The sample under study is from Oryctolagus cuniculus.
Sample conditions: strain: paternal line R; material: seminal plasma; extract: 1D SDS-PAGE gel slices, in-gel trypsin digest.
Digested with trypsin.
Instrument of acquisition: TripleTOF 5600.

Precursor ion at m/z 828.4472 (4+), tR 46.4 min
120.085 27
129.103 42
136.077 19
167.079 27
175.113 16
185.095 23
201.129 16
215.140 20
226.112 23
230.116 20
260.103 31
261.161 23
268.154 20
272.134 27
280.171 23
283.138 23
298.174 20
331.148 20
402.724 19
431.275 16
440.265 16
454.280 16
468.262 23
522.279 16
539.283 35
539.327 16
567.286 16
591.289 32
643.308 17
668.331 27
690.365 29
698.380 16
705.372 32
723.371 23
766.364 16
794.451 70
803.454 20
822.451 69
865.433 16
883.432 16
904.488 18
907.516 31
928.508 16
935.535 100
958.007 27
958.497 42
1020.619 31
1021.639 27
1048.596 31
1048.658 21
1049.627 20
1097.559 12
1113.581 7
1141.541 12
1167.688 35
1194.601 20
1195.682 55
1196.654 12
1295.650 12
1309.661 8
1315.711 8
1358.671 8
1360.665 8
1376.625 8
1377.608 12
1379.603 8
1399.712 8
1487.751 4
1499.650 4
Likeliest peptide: RDPVAPSVLLFPPSKEELTTGTATIVC(cam)VANK [90%]
Error: -1.4 ppm; Residues whose order the peaks leave open: R1-D2, P6-S7, P12-A23, C27-K31
Peak labels: 129.103 y1-H2O, 185.095 b3++, 215.140 int LT, 261.161 int LF, 272.134 b2, 402.724 b8-H2O++, 468.262 b4, 539.283 b5, 591.289 y5, 690.365 y6, 705.372 b7-H2O, 723.371 b7, 794.451 b15-NH3++, 803.454 y7, 822.451 b8, 904.488 y8, 907.516 b26+++, 935.535 b9, 958.497 y9-NH3, 1020.619 a10, 1048.596 b10, 1167.688 a11, 1195.682 b11